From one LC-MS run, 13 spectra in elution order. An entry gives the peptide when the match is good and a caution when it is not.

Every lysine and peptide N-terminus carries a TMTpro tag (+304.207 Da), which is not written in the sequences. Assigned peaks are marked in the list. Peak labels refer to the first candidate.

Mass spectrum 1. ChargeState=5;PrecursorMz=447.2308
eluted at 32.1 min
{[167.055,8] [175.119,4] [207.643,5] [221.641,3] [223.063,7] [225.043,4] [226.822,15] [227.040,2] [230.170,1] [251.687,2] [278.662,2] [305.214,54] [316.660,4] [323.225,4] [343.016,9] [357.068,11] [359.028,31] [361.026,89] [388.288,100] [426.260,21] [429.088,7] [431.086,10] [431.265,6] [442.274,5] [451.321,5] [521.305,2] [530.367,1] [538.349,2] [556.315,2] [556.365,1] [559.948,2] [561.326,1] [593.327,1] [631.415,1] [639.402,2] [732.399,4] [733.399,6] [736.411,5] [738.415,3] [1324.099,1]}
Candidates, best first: none found

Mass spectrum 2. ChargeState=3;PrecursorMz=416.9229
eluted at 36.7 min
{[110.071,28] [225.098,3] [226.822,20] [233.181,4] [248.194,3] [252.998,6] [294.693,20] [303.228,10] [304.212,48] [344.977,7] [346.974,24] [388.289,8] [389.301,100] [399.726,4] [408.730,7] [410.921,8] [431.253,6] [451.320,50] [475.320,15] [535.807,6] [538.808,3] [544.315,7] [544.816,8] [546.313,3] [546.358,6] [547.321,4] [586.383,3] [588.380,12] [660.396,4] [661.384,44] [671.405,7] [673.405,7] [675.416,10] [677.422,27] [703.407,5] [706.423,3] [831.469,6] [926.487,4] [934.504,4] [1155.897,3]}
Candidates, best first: not identified

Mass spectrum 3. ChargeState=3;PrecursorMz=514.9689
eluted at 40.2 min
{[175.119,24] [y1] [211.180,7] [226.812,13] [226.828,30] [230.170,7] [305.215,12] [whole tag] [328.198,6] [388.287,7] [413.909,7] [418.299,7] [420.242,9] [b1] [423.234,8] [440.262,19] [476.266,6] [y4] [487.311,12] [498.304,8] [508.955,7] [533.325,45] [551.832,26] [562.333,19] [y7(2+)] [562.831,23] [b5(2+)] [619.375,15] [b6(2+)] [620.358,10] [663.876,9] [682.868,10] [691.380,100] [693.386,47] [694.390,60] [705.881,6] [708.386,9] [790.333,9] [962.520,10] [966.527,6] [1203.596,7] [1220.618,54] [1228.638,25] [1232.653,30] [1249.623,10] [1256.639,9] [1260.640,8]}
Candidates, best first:
1) DSKQGIMR (probable)
Modified residues: only the fixed ones; Calculated mass: 1541.8845 Da; Error: +0.2 ppm

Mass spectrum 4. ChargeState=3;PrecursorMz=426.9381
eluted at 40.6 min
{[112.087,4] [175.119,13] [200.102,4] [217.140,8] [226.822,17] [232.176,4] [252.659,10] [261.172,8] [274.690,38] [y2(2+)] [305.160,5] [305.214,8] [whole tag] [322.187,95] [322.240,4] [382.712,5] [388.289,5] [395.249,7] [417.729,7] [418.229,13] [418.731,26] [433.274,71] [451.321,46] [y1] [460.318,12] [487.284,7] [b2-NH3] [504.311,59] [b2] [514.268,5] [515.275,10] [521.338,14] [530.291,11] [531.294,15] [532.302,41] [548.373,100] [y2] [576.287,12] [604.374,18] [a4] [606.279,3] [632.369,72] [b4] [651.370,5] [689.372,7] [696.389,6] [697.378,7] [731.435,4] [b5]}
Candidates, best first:
1) AQGAVPK (possible)
2) QAGAVPK (unlikely)

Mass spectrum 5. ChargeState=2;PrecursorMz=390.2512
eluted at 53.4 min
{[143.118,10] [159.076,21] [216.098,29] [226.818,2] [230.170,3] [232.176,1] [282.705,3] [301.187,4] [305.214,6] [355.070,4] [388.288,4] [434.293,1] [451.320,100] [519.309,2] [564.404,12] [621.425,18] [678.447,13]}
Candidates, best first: unidentified

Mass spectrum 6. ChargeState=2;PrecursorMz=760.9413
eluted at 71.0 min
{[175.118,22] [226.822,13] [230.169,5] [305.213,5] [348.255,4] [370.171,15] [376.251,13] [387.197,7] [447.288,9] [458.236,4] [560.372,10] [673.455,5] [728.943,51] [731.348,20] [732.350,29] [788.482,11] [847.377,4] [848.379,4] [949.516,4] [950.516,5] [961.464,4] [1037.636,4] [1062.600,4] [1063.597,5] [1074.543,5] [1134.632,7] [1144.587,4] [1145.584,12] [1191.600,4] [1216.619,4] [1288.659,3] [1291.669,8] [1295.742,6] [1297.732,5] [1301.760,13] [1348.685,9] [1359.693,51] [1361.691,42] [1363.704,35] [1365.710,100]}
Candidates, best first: unassigned

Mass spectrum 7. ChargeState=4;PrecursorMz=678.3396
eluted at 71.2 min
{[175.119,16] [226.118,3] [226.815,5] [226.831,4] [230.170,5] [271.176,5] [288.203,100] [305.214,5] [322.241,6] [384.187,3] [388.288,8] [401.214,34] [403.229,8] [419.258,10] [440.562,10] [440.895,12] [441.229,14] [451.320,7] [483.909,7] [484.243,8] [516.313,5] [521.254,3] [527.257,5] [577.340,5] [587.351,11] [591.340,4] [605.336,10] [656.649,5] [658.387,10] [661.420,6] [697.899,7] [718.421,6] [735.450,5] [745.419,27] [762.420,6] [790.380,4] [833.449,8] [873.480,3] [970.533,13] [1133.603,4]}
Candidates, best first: unknown

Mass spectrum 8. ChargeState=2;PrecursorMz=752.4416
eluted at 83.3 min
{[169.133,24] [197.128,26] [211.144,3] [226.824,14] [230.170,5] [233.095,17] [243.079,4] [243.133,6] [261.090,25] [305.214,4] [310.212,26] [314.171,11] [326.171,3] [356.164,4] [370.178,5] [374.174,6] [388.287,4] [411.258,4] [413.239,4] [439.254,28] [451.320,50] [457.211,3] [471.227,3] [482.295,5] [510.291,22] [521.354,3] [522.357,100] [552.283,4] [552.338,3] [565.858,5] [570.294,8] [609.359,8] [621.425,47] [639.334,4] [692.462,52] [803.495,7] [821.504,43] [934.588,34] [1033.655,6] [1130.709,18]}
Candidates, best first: not identified

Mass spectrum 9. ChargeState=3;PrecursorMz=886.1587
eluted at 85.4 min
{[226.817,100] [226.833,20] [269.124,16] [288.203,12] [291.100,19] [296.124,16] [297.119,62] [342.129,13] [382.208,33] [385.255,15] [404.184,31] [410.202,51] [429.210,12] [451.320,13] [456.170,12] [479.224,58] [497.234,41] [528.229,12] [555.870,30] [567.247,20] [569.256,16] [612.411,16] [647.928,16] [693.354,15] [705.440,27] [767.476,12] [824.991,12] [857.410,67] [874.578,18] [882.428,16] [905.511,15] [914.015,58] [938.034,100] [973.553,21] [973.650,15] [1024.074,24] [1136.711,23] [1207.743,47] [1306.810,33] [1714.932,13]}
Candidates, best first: unknown

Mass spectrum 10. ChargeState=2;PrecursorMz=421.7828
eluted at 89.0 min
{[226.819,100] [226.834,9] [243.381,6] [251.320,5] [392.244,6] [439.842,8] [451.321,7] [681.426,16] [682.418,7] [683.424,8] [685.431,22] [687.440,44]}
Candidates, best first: unidentified

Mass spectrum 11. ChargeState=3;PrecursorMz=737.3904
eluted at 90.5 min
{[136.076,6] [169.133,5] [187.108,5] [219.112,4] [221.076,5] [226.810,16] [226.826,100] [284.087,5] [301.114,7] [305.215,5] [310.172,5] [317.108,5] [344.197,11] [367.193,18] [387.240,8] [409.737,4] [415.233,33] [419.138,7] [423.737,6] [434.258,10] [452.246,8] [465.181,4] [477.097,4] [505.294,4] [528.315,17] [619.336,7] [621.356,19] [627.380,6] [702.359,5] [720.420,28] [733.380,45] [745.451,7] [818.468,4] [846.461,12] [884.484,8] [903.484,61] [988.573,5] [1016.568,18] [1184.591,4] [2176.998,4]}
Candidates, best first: no reliable match

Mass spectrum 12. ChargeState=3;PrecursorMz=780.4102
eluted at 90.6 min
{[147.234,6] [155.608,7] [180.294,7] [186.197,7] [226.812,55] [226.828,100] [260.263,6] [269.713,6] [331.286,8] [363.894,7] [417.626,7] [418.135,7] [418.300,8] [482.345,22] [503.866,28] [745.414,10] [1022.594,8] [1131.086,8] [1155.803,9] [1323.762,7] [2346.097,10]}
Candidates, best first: unassigned

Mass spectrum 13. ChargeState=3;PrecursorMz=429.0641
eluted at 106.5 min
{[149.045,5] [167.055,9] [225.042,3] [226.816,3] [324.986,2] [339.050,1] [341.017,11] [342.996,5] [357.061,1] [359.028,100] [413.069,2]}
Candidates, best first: unassigned

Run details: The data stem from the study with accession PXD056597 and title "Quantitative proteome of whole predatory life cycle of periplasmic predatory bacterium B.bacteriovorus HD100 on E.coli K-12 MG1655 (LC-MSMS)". Source species: Bdellovibrio bacteriovorus HD100. Recorded for this sample: strain: HD100 and K-12 MG1655; material: cell pellet; genotype: wild type; medium: Ca/HEPES buffer. Digestion was done with trypsin. Spectra from Orbitrap Fusion Lumos.